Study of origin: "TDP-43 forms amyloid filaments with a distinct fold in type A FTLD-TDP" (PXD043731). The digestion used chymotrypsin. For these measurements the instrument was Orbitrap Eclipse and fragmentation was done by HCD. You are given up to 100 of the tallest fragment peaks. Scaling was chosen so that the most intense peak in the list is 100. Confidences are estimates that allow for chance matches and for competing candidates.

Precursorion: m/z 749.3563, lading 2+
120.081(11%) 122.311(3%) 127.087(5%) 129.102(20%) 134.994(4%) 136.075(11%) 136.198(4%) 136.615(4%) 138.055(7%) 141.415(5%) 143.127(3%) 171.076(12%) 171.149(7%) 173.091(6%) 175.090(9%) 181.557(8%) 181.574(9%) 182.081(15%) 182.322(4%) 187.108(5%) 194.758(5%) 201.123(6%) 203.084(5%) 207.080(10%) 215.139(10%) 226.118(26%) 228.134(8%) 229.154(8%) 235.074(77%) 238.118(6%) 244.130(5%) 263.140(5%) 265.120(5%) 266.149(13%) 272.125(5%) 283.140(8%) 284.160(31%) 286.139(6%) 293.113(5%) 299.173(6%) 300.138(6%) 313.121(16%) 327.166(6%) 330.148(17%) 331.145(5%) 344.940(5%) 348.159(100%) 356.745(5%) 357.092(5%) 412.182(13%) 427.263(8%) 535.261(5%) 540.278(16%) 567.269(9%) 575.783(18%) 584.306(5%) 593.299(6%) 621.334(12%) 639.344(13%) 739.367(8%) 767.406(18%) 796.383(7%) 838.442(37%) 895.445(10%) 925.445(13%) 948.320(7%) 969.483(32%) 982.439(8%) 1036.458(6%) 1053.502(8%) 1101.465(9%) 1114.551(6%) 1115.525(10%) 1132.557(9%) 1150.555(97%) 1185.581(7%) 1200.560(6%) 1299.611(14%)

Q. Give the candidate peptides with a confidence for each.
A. M[+15.9949]SLPQGEKVQAMY
ID confidence: 0.99

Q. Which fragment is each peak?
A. {"136.08": "imm Y", "171.08": "b2-CH4SO", "175.09": "int AM-CO", "182.08": "y1", "201.12": "int SL", "203.08": "int AM", "207.08": "a2", "226.12": "int PQ", "228.13": "int VQ", "235.07": "b2", "283.14": "int PQG", "284.16": "b3-CH4SO", "299.17": "int VQA", "313.12": "y2", "330.15": "b3-H2O", "331.15": "int QAM", "348.16": "b3", "412.18": "int PQGE", "427.26": "int KVQA", "540.28": "int PQGEK", "567.27": "y10-NH3++", "575.78": "y10++", "593.30": "b11++", "639.34": "int PQGEKV", "925.45": "y8", "1053.50": "y9", "1114.55": "b10", "1150.56": "y10", "1185.58": "b11", "1299.61": "b12-NH3"}